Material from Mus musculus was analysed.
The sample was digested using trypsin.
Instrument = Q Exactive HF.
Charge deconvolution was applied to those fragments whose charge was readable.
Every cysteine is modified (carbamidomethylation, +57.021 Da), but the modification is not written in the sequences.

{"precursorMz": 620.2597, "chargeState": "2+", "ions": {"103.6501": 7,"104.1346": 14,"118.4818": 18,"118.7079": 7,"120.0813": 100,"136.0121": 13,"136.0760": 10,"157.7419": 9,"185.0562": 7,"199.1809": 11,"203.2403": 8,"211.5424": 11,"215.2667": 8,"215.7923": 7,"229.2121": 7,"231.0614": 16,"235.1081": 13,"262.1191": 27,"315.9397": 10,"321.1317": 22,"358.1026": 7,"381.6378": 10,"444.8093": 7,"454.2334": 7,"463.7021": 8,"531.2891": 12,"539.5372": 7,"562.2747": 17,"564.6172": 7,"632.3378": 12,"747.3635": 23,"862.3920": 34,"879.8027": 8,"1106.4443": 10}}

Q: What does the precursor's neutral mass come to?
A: 1238.505 Da, which is the difference m/z − 1.00728 multiplied by 2.

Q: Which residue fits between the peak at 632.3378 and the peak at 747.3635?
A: The spacing of 115.0257 matches aspartate (D), whose residue mass is 115.0269.

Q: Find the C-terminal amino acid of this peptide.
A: Arginine, written R.

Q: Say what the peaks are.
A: 531.2891 = y4, 632.3378 = y5, 747.3635 = y6, 862.3920 = y7, 231.0614 = b2, 120.0813 = Imm-F

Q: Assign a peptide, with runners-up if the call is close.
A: DDFDDTDQLR
Probability correct: 99%